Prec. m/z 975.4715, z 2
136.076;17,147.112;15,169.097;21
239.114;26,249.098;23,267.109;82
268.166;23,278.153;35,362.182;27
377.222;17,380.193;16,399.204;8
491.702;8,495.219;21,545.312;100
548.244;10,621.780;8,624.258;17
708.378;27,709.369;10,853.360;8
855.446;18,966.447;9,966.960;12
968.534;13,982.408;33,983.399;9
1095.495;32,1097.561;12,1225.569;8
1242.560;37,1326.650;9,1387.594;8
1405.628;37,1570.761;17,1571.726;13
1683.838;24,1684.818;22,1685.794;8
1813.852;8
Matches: {"HEIDETQEIFYPAVMK": "near certain, 99%"}
Calculated monoisotopic mass: 1948.9241 Da
Precursor mass error: +2.2 ppm
Explained intensity: 91%
Backbone bonds with an ion: 12 of 15
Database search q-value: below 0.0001
Measured neutral mass: 1948.928 Da
Peak assignments: y5 at 545.31 | b2 at 267.11 | b11 at 1405.63 | b10 at 1242.56 | y2 at 278.15 | b8 at 982.41 | b9 at 1095.50 | b3-H2O at 362.18 | y6 at 708.38 | a2 at 239.11 | y14 at 1683.84 | b2-H2O at 249.10 | int(PAV) at 268.17 | int(PA) at 169.10 | b4 at 495.22 | y7 at 855.45 | b5 at 624.26 | y3 at 377.22 | immonium Y at 136.08 | y13 at 1570.76 | b3 at 380.19 | y1 at 147.11 | y8 at 968.53 | precursor-NH3 2+ at 966.96 | y9 at 1097.56 | b9 2+ at 548.24 | y11 at 1326.65 | precursor-H2O 2+ at 966.45 | int(PAVM) at 399.20 | b10 2+ at 621.78 | b8 2+ at 491.70 | b11-H2O at 1387.59 | b7 at 853.36

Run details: Derived from Maribacter sp. MAR_2009_72. Sample conditions: strain: MAR_2009_72 (DSM 29384); material: cells; medium: HaHa_100V with 0.3 g/L casamino acids; treatment: galactose; dose: 2 g/L; time: harvest at OD600 0.25. Cleavage enzyme: trypsin. The peptide ions were fragmented by HCD; the mass spectrometer was Q Exactive HF.